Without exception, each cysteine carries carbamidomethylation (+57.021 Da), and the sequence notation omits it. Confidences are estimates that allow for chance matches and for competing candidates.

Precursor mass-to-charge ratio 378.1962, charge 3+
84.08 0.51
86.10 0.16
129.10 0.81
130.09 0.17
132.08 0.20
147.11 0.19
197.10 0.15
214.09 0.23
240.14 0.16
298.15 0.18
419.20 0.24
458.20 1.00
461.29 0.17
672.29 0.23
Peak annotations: 458.20 -> b4, 129.10 -> y1-H2O, 84.08 -> immonium K-NH3, 672.29 -> b6, 147.11 -> y1, 130.09 -> y1-NH3, 461.29 -> y3, 197.10 -> b2-NH3
Sequence: GREDVDWKK
Probability correct: 0.90
Alternatives: n/a
Elemental formula: C49H77N15O16 | Precursor mass error: -0.4 ppm | Neutral mass: 1131.567 Da | Stretches of unproven order: G1-D4, V5-D6, W7-K8

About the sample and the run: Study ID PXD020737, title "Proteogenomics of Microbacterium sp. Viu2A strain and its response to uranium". Taxon: Microbacterium sp. Proteins separated briefly by SDS-PAGE, excised as polyacrylamide bands, trypsin-digested; peptides analysed by nanoLC-MS/MS on a Q Exactive HF with a 180-min gradient. Sample conditions: strain: Viu2A. For digestion, trypsin was used. Measured on Q Exactive HF.